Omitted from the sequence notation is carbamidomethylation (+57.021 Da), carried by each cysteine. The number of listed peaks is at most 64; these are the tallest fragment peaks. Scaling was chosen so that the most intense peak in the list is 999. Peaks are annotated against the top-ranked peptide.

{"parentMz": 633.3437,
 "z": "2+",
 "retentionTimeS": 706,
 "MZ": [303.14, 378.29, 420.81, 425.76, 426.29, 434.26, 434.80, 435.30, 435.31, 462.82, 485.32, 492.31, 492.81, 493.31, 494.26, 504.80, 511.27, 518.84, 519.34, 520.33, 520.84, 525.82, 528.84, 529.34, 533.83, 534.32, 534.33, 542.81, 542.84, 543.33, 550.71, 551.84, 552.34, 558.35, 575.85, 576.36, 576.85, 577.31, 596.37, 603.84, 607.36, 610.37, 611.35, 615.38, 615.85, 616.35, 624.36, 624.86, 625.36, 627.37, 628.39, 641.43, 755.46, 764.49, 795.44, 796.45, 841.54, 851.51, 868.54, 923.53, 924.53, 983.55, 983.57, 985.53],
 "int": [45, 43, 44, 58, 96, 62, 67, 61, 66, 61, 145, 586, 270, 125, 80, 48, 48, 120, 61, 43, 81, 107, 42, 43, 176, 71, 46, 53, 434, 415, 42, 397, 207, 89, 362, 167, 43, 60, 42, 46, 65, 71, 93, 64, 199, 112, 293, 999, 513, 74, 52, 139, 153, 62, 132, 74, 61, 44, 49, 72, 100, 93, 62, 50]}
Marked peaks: 511.27 = y4 | 795.44 = y6 | 923.53 = y7 | 518.84 = y8 2+ | 575.85 = y9 2+ | 627.37 = b5 | 755.46 = b6 | 868.54 = b7 | 983.55 = b8 | 492.31 = b8 2+ | 542.84 = b9 2+ | 610.37 = b5-NH3 | 851.51 = b7-NH3 | 624.36 = p-H2O 2+ | 796.45 = y6 13C
Call: DNIKRKLDTY (near certain)
Modifications: none | Molecular formula: C55H92N16O18 | Error: -3.7 ppm | Bond coverage: 9 of 9 | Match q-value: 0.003 | From protein: Glycogenin-1 (GYG1, P46976)

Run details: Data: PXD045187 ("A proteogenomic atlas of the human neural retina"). In terms of species, the sample is from Homo sapiens. Conditions of this sample: material: neural retina; clinical group: healthy (no visual impairment). Protein cleavage by chymotrypsin. Instrument | timsTOF Pro 2. Fragment masses are of low resolution, good to about 0.5 m/z.